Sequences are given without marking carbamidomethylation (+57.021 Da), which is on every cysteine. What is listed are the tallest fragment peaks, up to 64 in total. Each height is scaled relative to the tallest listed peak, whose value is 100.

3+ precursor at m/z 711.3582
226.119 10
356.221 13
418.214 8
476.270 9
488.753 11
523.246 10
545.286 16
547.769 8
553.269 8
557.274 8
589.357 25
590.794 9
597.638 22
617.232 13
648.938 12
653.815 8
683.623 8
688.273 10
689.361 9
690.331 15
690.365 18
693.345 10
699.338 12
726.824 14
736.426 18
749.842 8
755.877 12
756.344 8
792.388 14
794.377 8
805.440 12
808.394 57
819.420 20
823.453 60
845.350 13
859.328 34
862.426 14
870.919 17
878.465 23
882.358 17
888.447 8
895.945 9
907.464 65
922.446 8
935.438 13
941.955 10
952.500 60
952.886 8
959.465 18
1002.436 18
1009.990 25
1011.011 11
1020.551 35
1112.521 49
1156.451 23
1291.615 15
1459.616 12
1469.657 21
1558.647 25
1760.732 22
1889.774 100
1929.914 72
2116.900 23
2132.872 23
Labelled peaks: y4 476.270, y9-H2O^2 547.769, y5 589.357, b10^2 590.794, y6 736.426, y7-H2O 805.440, b7 808.394, y7 823.453, b8 907.464, y8 952.500, y16^2 959.465, y17^2 1009.990, b9 1020.551, y9 1112.521, b11-H2O 1291.615
Top hit: ITQNHVDVICESFLESLK - 0.99
Modifications: only the fixed ones | Molecular formula: C93H150N24O31S | Theoretical neutral mass: 2131.0620 Da | Error: -4.3 ppm | Share of listed intensity explained: 36% | Neutral mass: 2131.053 Da

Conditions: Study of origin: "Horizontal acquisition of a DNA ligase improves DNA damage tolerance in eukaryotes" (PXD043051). The sample was sourced from Adineta vaga. Conditions of this sample: material: whole animal soluble protein extract. The digest was prepared with trypsin. The experiment used timsTOF Pro as its mass spectrometer.